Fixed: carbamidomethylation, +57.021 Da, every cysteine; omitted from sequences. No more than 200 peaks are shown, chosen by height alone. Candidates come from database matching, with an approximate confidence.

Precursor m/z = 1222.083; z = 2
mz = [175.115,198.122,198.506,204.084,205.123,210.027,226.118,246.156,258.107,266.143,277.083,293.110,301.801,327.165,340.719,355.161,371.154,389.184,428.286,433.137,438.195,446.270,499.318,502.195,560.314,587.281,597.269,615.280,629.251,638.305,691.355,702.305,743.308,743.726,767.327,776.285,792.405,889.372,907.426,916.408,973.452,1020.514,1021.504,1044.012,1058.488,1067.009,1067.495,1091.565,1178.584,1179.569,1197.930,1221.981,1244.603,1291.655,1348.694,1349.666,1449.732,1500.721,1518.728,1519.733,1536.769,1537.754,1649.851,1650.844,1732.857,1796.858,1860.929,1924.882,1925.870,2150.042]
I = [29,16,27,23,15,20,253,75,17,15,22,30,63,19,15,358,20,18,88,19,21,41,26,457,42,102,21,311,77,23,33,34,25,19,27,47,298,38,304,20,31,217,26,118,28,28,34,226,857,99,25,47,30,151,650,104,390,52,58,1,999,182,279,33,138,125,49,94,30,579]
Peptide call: EYPQEM[Oxidation]ISTGISAIDTMNSIAR
How sure: 99%
PTMs: oxidation on M6
Chemical formula: C102H167N27O38S2
Monoisotopic mass: 2442.1407 Da
Intensity explained: 74%
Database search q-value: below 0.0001
Species: Sordaria macrospora
Interpreted peaks: 1536.769: y15+, 1178.584: y11+, 1348.694: y13+, 502.195: int PQEM[Oxidation], 1449.732: y14+, 355.161: int PQE, 615.280: int PQEM[Oxidation]I, 907.426: y8+, 792.405: y7+, 1649.851: y16+, 226.118: int PQ, 1091.565: y10+, 1020.514: y9+, 1291.655: y12+, 1796.858: y17+, 629.251: b5-H2O+, 246.156: y2+, 1518.728: b14-H2O+, 776.285: b6-H2O+, 560.314: y5+, 446.270: y4+, 889.372: b7-H2O+, 1067.495: y20-NH3++, 1650.844: y16+ 13C, 691.355: y6+, 293.110: b2+, 1067.009: y20-H2O++, 277.083: int EM[Oxidation], 389.184: int YPQ, 258.107: int QE, 198.122: int PQ-CO, 1519.733: b14-H2O+ 13C

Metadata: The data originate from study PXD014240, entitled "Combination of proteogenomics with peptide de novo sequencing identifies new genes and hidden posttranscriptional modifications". Derived from Sordaria macrospora. Recorded for this sample: strain: R19027 (wild type); genotype: wild type; genome: PRJNA391581; material: mycelium; time: 7 days; medium: BMM liquid medium; method: trypsin digestion, pH 8. For digestion, trypsin was used.